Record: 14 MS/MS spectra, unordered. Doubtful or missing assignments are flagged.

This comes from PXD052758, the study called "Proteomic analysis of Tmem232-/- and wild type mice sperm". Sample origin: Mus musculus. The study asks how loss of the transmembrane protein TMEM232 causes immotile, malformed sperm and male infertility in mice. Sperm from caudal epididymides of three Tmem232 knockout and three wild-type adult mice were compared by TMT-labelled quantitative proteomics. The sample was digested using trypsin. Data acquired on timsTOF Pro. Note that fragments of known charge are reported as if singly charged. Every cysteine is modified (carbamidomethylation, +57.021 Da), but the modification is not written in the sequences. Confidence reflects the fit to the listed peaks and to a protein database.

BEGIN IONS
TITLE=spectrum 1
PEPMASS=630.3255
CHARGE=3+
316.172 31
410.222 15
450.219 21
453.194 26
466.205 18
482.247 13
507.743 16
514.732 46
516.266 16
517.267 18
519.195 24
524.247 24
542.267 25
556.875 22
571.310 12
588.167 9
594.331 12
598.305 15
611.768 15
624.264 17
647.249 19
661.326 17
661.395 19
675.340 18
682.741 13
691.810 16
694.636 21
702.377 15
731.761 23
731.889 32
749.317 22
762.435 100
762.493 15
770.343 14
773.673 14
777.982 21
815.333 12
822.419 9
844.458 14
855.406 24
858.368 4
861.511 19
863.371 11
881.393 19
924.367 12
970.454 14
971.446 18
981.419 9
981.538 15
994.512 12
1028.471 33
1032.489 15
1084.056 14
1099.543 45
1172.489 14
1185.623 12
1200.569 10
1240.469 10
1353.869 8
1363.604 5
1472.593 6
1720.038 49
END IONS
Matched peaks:
m/z 514.732: b8²⁺
m/z 524.247: b4
m/z 661.395: y6
m/z 762.435: y7
m/z 861.511: y8
m/z 881.393: b7
m/z 1028.471: b8
Best match: EKHEIEDFVTSINSIK [90%]
Chemical formula: C83H133N21O29
Explained intensity: 22%
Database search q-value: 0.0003

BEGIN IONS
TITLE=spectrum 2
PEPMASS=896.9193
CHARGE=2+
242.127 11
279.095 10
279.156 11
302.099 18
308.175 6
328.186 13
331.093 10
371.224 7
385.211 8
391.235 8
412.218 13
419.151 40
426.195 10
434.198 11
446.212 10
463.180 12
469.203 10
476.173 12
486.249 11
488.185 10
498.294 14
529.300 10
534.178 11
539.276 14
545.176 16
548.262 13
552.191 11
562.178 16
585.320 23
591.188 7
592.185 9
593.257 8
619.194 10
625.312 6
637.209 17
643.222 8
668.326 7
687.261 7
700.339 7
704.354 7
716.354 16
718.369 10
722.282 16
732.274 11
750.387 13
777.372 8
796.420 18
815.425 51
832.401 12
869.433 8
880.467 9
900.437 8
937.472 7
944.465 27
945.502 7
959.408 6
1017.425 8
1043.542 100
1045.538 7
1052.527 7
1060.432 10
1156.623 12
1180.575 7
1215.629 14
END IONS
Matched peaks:
m/z 302.099: b3
m/z 328.186: int. VEV
m/z 385.211: int. DGLV
m/z 391.235: y3
m/z 562.178: b5-H2O
m/z 585.320: y5
m/z 619.194: b6-H2O
m/z 637.209: b6
m/z 716.354: y6
m/z 732.274: b7-H2O
m/z 815.425: y7
m/z 832.401: y15²⁺
m/z 944.465: y8
m/z 1043.542: y9
m/z 1156.623: y10
Best match: EGDYDGLVEVMGHLMK [99%]
Chemical formula: C77H121N19O26S2
Explained intensity: 40%
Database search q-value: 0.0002

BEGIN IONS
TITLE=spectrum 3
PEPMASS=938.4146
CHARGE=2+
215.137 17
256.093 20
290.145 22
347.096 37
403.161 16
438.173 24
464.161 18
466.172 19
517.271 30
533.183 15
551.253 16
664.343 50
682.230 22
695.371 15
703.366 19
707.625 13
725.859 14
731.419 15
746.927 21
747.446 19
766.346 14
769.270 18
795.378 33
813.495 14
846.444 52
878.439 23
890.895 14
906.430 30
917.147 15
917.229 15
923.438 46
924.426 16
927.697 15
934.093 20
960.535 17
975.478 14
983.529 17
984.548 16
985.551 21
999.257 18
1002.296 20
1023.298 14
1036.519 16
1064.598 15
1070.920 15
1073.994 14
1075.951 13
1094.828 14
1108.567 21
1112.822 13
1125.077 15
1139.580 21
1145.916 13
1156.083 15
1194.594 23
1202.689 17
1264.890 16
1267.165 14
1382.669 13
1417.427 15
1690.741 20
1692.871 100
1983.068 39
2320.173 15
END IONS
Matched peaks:
m/z 290.145: y2
m/z 347.096: b3
m/z 517.271: y4
m/z 533.183: b5-H2O
m/z 664.343: y5
m/z 682.230: b6
m/z 769.270: b7
m/z 795.378: y6
m/z 923.438: y7
m/z 1036.519: y8
m/z 1194.594: y10
Best match: DACFGMSAIQMFNLDR [99%]
Chemical formula: C79H122N22O25S3
Explained intensity: 23%
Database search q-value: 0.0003

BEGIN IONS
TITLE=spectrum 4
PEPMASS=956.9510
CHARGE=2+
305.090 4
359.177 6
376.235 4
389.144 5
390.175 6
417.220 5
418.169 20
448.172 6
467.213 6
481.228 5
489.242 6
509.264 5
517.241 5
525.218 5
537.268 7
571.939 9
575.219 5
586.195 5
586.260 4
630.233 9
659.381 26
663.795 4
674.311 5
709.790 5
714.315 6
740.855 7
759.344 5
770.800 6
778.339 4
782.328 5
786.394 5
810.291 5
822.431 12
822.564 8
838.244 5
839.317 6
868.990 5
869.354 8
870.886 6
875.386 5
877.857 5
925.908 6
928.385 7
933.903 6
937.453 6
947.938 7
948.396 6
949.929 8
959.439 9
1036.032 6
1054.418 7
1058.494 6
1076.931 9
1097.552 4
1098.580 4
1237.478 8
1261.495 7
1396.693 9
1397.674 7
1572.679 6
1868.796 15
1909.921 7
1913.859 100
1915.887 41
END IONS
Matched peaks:
m/z 305.090: b3
m/z 418.169: b4
m/z 517.241: b5
m/z 659.381: y6
m/z 759.344: b7
m/z 947.938: p-H2O²⁺
Best match: CSGLVNQSNMYGQVTVR [90%]
Chemical formula: C78H129N25O27S2
Explained intensity: 12%
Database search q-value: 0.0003

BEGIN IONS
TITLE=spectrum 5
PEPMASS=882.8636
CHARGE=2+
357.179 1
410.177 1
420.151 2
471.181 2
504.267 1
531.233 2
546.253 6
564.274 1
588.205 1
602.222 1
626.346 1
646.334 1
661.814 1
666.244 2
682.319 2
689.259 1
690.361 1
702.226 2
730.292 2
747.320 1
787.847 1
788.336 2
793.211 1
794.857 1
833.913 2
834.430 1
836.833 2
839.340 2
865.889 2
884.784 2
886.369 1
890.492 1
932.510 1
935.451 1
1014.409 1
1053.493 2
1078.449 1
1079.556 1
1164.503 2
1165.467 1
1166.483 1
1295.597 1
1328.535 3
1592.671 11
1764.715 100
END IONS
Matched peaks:
m/z 546.253: y5
m/z 787.847: y14-H2O²⁺
m/z 788.336: y14-NH3²⁺
m/z 1164.503: y10
m/z 1592.671: y14
m/z 1764.715: p
Best match: GDAGHYSCEIENEAGR [60%] / none of these [40%]

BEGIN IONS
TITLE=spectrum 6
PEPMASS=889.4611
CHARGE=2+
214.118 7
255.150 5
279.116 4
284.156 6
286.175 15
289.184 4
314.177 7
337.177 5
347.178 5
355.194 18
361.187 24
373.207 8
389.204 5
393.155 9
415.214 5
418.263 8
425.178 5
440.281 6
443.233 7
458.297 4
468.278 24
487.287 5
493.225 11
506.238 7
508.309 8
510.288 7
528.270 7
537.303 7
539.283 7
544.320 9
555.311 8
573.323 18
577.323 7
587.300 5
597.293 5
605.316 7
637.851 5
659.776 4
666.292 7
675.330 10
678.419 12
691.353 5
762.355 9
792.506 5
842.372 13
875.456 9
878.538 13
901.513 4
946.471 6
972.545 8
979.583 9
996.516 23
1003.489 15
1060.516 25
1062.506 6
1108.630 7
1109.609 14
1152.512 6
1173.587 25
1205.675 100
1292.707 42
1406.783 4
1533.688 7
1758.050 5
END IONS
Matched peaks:
m/z 214.118: b2
m/z 361.187: b3
m/z 508.309: y4
m/z 587.300: y11²⁺
m/z 605.316: b5
m/z 946.471: y8
m/z 996.516: y10-CH4SO
m/z 1003.489: y9
m/z 1060.516: y10
m/z 1173.587: y11
Best match: VNFMIIGGGM[Oxidation]AYTFLK [90%]
Chemical formula: C83H128N18O21S2
Explained intensity: 21%
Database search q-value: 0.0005

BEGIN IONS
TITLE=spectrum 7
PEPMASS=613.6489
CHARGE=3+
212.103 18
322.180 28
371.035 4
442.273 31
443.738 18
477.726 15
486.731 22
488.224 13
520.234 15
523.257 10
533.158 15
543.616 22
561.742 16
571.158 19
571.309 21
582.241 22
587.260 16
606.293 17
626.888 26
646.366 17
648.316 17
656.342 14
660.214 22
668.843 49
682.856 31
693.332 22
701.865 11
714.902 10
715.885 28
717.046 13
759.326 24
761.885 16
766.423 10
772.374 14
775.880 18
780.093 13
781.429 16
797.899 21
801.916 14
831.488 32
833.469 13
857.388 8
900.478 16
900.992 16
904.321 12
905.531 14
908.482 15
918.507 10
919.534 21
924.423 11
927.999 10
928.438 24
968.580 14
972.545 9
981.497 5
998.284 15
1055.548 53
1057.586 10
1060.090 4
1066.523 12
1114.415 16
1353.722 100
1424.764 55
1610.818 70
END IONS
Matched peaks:
m/z 442.273: y4
m/z 571.309: y5
m/z 668.843: y12-NH3²⁺
m/z 761.885: y14-NH3²⁺
m/z 775.880: b15-NH3²⁺
m/z 831.488: y7
m/z 900.478: y8-H2O
m/z 918.507: y8
m/z 1055.548: y9
m/z 1353.722: y12
m/z 1424.764: y13
m/z 1610.818: y15
Best match: EVADAANIHSFIEGLPR [98%]
Chemical formula: C81H127N23O26
Explained intensity: 36%
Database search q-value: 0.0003

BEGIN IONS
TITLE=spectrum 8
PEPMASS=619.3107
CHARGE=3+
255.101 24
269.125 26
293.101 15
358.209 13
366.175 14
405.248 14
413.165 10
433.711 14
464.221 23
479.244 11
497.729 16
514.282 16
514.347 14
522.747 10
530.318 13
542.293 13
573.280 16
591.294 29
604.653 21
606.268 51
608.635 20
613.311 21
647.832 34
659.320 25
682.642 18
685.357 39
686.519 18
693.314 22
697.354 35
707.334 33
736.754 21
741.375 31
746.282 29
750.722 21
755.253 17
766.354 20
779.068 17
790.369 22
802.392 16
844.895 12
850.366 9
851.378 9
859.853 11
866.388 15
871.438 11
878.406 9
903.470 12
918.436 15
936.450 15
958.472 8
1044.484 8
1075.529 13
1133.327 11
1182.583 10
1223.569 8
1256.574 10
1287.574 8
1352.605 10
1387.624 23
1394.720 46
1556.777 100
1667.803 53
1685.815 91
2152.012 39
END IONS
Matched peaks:
m/z 479.244: y9²⁺
m/z 522.747: y10²⁺
m/z 591.294: y11²⁺
m/z 613.311: p-H2O³⁺
m/z 647.832: y12²⁺
m/z 697.354: y13²⁺
m/z 707.334: y7
m/z 802.392: y8-H2O
m/z 1556.777: y14
m/z 1667.803: y15-H2O
m/z 1685.815: y15
Best match: GLEYVIHSHLTEASGSR [95%]
Chemical formula: C80H126N24O27
Explained intensity: 32%
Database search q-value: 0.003

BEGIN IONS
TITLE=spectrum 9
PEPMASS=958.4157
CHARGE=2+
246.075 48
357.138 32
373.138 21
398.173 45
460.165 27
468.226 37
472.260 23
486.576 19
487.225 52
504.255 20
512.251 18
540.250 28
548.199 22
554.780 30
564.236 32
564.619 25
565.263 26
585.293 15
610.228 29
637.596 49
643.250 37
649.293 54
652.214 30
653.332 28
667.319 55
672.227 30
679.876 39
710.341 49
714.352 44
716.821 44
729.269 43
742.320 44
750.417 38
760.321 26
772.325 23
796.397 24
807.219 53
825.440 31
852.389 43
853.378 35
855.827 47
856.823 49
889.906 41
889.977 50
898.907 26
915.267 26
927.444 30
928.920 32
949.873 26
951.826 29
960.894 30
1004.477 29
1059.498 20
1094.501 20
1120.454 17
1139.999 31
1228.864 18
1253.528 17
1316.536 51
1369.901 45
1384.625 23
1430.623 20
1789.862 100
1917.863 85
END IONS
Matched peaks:
m/z 373.138: b4
m/z 487.225: y5-NH3
m/z 504.255: y5
m/z 649.293: y6-H2O
m/z 667.319: y6
m/z 1253.528: y11-CH4SO
m/z 1430.623: y12
Best match: AGDEIICM[Oxidation]DEVYGGTNR [90%]
Chemical formula: C77H122N22O31S2
Explained intensity: 11%
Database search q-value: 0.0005

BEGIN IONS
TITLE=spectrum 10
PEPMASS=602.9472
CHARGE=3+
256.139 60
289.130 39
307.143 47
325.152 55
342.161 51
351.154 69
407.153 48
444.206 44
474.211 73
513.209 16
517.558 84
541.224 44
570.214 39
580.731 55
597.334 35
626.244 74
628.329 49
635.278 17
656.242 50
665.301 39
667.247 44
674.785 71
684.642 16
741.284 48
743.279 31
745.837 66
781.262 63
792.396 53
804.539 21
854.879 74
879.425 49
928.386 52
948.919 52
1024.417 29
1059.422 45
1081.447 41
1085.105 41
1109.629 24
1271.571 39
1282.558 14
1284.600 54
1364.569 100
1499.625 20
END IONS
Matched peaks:
m/z 289.130: y2-H2O
m/z 307.143: y2
m/z 444.206: y3
m/z 541.224: y8²⁺
m/z 741.284: y5
m/z 1024.417: y7
m/z 1081.447: y8
m/z 1364.569: y10
Best match: VVLMPWGPWHCHCK [90%]
Chemical formula: C83H119N23O17S3
Explained intensity: 19%
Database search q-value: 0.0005

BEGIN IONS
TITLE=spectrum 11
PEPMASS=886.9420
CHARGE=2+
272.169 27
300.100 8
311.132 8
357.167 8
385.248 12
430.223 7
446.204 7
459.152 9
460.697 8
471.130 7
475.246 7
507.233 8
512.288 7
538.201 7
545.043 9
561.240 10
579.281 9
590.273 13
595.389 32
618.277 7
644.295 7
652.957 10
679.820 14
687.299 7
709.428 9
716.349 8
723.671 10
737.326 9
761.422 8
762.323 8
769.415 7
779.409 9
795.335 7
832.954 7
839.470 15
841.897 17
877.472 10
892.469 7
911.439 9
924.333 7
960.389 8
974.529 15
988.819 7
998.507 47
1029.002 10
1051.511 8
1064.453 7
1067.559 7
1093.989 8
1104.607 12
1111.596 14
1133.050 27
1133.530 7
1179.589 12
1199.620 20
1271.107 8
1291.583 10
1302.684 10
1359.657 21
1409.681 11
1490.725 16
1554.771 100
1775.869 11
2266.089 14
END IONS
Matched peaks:
m/z 272.169: y2
m/z 385.248: y3
m/z 595.389: y5
m/z 644.295: b6-H2O
m/z 679.820: y11²⁺
m/z 709.428: y6
m/z 998.507: y8
m/z 1064.453: b9
m/z 1111.596: y9
m/z 1554.771: y13
Best match: FAPVCSICENPIIPR [99%]
Chemical formula: C78H125N21O22S2
Explained intensity: 33%
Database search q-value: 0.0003

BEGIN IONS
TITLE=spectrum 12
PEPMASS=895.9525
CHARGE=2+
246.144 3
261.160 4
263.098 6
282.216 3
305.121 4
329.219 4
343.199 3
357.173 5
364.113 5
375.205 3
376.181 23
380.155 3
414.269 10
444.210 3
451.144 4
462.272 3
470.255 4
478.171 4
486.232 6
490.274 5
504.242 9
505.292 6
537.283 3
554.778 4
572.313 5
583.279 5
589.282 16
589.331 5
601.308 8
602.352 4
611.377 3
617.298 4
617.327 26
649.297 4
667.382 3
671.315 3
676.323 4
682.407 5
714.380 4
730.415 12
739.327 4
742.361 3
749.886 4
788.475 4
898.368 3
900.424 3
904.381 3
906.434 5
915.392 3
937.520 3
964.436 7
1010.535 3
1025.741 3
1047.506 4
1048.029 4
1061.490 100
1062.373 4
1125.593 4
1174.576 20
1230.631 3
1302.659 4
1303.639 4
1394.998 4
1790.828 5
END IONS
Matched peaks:
m/z 261.160: b2
m/z 376.181: b3
m/z 504.242: int. FDLQ
m/z 589.282: y5
m/z 589.331: a5
m/z 617.327: b5
m/z 730.415: b6
m/z 964.436: y8
m/z 1061.490: y9
m/z 1174.576: y10
Best match: IFDLQLPNFNPSEEK [90%]
Chemical formula: C82H123N19O26
Explained intensity: 50%
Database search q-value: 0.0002

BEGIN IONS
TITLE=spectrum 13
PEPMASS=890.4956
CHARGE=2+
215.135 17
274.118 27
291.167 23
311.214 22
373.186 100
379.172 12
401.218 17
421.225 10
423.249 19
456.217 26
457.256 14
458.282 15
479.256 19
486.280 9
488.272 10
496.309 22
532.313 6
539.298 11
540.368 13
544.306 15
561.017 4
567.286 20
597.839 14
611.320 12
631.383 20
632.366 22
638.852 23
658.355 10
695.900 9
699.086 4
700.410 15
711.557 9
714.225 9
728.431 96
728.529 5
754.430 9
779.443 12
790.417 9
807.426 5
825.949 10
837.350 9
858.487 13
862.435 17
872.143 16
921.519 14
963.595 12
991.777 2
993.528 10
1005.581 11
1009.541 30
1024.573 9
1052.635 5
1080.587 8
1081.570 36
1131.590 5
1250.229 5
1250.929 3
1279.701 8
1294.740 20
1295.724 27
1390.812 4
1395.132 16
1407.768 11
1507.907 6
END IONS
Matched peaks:
m/z 274.118: b2
m/z 291.167: y3
m/z 373.186: b3
m/z 379.172: int. GSHP
m/z 401.218: y4-H2O
m/z 458.282: a4
m/z 486.280: b4
m/z 532.313: y5
m/z 631.383: y6
m/z 638.852: y13-H2O²⁺
m/z 695.900: y14-NH3²⁺
m/z 700.410: b6
m/z 728.431: y7
m/z 1009.541: y10
m/z 1080.587: y11
m/z 1131.590: b11-H2O
m/z 1407.768: y14
Best match: ICVITLAGSHPVLQSGK [99%]
Chemical formula: C78H134N22O23S
Explained intensity: 42%
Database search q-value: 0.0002

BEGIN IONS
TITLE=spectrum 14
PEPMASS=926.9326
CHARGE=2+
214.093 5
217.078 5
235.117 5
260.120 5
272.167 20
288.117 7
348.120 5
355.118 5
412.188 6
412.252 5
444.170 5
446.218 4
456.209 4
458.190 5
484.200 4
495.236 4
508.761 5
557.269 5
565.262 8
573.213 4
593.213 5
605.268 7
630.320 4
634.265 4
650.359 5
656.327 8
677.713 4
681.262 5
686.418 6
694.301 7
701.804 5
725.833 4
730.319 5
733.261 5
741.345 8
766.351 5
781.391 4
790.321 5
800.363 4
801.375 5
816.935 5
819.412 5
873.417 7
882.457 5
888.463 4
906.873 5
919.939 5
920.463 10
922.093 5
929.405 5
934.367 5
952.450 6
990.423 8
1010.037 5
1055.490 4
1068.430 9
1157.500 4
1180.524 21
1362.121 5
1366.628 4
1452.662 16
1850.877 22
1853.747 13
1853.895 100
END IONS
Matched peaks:
m/z 217.078: b2
m/z 260.120: a3
m/z 288.117: b3
m/z 565.262: y5
m/z 656.327: b7-H2O
m/z 694.301: y6
m/z 934.367: y8-NH3
m/z 1452.662: y13
Best match: SEALSSVLDQEEAMDTK [90%]
Chemical formula: C75H125N19O33S
Explained intensity: 12%
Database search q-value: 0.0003